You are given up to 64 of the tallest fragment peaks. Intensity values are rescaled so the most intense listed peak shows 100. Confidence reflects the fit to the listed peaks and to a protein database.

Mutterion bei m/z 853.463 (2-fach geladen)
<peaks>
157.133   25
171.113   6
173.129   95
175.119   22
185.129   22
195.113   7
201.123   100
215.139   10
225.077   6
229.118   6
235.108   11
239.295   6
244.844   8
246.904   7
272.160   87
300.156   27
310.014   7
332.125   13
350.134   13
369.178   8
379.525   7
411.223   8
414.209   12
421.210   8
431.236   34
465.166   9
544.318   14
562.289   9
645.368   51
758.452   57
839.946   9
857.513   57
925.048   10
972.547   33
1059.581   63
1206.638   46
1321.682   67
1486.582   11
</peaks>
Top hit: SIAIDFSDVITIGQAR 99%
PTMs: none; Explained intensity: 88%; Bonds covered: 12 of 15; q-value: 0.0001; Protein match: protein disulfide-isomerase (MMYC01_202408, A0A175W890); Position in protein: 181-196
Ion assignments:
mz,ion
175.119,y1+
431.236,y4+
544.318,y5+
645.368,y6+
758.452,y7+
857.513,y8+
972.547,y9+
1059.581,y10+
1206.638,y11+
1321.682,y12+
201.123,b2+
272.160,b3+
414.209,y4-NH3+
173.129,a2+
157.133,internal-IA-CO
171.113,internal-IG
185.129,internal-IA
215.139,internal-IT
229.118,internal-ID
235.108,internal-FS
300.156,internal-AID
332.125,internal-DFS-H2O
350.134,internal-DFS

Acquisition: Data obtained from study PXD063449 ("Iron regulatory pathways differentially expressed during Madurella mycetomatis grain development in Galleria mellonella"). Biological source: Madurella mycetomatis. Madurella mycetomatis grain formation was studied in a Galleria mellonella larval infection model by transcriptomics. Sample conditions: strain: MM55; material: mycelia; treatment: iron limitation; time: 7 days; medium: iron-deplete yeast nitrogen base with glucose and glutamine, pH 6.5; extract: SDS lysate, FASP tryptic digest. Cleaved with trypsin. Spectra were recorded on Q Exactive using HCD fragmentation.